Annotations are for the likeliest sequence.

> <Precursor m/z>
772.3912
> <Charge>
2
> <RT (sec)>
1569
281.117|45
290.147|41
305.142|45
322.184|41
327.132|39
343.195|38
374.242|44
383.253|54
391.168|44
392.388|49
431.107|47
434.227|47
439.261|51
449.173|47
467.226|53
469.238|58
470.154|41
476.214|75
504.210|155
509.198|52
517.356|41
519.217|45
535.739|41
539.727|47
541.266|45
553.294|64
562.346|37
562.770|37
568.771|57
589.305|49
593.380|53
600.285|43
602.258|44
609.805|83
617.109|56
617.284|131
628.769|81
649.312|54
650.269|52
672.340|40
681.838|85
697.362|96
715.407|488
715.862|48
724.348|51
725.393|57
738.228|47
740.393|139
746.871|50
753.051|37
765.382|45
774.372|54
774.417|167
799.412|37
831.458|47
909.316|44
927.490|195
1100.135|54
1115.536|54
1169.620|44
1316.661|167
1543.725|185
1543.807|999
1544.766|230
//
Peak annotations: 290.15 [y2], 715.41 [y6], 927.49 [y8], 1169.62 [y10], 1316.66 [y11], 715.86 [y12(2+)], 504.21 [b4], 617.28 [b5], 765.38 [b7-CH4SO], 476.21 [a4], 589.31 [a5], 740.39 [precursor-CH4SO(2+)]
Putative IDs: {"LNM(ox)ELPDPTVKDR": "firm"}
Chemical formula: C65H110N18O23S
Calculated monoisotopic mass: 1542.7712 Da
Matched intensity: 28%
Observed mass: 1542.768 Da
Order not shown by the fragments: P6-D7, P8-K11, D12-R13

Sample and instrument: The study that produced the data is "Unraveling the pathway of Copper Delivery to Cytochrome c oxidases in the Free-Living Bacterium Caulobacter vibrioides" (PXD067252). The biological source of the sample is Caulobacter vibrioides NA1000. Sample conditions: strain: NA1000; material: whole cells. Protease: trypsin. Which instrument? timsTOF Pro.